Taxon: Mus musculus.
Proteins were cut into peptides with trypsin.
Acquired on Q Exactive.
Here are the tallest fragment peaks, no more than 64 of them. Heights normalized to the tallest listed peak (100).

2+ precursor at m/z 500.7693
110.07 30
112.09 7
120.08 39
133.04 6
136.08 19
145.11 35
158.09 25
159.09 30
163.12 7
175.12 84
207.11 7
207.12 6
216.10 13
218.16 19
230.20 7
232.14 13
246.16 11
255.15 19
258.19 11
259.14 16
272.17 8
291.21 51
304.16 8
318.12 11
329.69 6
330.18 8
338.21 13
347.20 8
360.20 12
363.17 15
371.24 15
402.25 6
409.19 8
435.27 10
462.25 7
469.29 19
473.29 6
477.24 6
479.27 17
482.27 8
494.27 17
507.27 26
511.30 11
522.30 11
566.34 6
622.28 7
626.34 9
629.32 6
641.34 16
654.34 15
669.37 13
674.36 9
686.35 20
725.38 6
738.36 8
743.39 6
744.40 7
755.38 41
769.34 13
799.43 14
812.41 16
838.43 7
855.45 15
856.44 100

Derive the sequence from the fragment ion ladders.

Precursor (2+) at m/z 500.7693: neutral mass 999.524 Da.

The y series goes from the C-terminus, and its starting value is water plus a proton (19.018):
y1 175.12: +156.10 = R
y3 347.20: +172.08 = possibly A + T
y4 494.27: +147.07 = F
y5 641.34: +147.07 = F
y6 755.38: +114.04 = N
Going from the last y ion to the whole peptide (MH+): 245.15 = T with the terminal +144.10

Start at 1.007 (a proton) and follow the b series from the N-terminus:
b1 246.16: +245.15 = T with the terminal +144.10
b2 360.20: +114.04 = N
b3 507.27: +147.07 = F
b4 654.34: +147.07 = F
b5 725.38: +71.04 = A
Subtracting water and the last b ion from MH+: 257.14 = possibly R + T

Given the precursor mass, the b ion at 725.38 and the y ion at 175.12 break bonds that are 101.04 apart: T

Matched to [iTRAQ4plex]-TNFFATR, 999.526 Da calc.

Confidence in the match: firm, 99%
Ions assigned: 112.09 (immonium R-NH3); 120.08 (immonium F); 145.11 (tag ion); 158.09 (y1-NH3); 175.12 (y1); 218.16 (a1); 246.16 (b1); 259.14 (y2-NH3); 330.18 (y3-NH3); 347.20 (y3); 360.20 (b2); 409.19 (int. NFF); 477.24 (y4-NH3); 479.27 (a3); 494.27 (y4); 507.27 (b3); 626.34 (a4); 641.34 (y5); 654.34 (b4); 725.38 (b5); 738.36 (y6-NH3); 755.38 (y6)